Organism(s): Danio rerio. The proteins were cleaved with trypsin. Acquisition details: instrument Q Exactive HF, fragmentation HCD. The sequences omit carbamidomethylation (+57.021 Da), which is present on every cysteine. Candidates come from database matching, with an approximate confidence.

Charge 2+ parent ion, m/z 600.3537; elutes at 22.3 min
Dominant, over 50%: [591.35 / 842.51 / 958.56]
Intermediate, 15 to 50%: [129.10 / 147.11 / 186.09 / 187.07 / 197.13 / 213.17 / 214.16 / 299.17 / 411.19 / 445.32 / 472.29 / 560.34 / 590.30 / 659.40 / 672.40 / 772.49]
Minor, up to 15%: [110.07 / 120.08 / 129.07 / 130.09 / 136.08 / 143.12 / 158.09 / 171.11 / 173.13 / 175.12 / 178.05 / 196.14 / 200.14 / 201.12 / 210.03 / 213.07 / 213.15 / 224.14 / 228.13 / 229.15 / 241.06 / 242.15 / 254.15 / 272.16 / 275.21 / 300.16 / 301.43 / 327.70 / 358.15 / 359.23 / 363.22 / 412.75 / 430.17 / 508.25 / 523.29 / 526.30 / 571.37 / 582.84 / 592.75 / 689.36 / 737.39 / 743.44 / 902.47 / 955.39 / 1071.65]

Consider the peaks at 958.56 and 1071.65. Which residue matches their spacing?
Subtraction gives 113.09, which matches the residue mass of leucine or isoleucine (L/I) (113.08).

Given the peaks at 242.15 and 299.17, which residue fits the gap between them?
Observed 57.02, residue mass 57.02, matched to glycine (G).

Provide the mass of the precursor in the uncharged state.
The calculation (m/z − 1.00728) × 2 returns 1198.693 Da.

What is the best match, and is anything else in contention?
QIGEIVN[Deamidated]GLKK (prob. 0.99)

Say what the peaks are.
y1 (147.11), y2 (275.21), y4 (445.32), y5 (560.34), y6 (659.40), y7 (772.49), y9 (958.56), y10 (1071.65), b2 (242.15), b3 (299.17), y1-H2O (129.10), y1-NH3 (130.09), y5-NH3²⁺ (272.16), b2-H2O (224.14), b4-NH3 (411.19), b5-H2O (523.29), b7-H2O (737.39), a2 (214.16), prec-H2O²⁺ (591.35), int(IGE) (300.16)

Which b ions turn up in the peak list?
b2 and b3.

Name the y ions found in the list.
y1, y2, y4, y5, y6, y7, y9 and y10.

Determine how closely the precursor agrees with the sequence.
From the calculated m/z, 600.3533, an error of +0.6 ppm follows.